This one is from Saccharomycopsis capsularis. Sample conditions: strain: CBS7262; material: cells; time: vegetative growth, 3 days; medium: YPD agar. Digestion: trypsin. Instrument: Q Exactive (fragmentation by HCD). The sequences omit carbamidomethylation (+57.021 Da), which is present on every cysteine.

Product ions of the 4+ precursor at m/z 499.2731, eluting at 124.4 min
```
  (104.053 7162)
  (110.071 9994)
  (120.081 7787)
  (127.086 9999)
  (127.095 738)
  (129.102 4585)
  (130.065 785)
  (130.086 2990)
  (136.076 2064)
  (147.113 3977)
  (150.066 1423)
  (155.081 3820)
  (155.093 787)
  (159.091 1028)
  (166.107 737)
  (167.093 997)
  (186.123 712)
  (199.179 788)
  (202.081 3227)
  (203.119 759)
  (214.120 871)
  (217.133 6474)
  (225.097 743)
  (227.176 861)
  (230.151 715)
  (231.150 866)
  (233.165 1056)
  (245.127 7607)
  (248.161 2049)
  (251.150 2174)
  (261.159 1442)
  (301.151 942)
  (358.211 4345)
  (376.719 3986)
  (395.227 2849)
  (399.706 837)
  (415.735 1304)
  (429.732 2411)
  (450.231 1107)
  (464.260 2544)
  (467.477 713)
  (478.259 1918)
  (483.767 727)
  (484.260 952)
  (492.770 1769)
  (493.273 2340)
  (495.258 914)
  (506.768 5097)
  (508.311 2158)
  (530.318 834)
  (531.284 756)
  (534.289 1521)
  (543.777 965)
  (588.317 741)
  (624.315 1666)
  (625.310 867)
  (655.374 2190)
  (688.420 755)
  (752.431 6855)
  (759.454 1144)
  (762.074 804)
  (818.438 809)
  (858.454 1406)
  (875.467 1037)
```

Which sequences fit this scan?
GPSNVLHLGHMVPFLFTK
Est. probability: 99%

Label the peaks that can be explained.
{"a(2)": 127.086, "imm(H)": 110.071, "imm(F)": 120.081, "int PF": 245.127, "imm(M)": 104.053, "y(6)": 752.431, "int PF-28": 217.133, "b(10)^2+": 506.768, "y(1)-18": 129.102, "int PFL": 358.211, "y(6)^2+": 376.719, "y(1)": 147.113, "b(2)": 155.081, "int SN": 202.081, "y(1)-17": 130.086, "y(3)": 395.227, "int NVLH": 464.260, "y(5)": 655.374, "int LH": 251.150, "y(4)": 508.311, "y(2)": 248.161, "int FL": 261.159, "int FL-28": 233.165, "b(9)": 875.467, "int SNV": 301.151, "a(3)": 214.120, "y(2)-18": 230.151}

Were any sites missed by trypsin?
Missed sites: 0.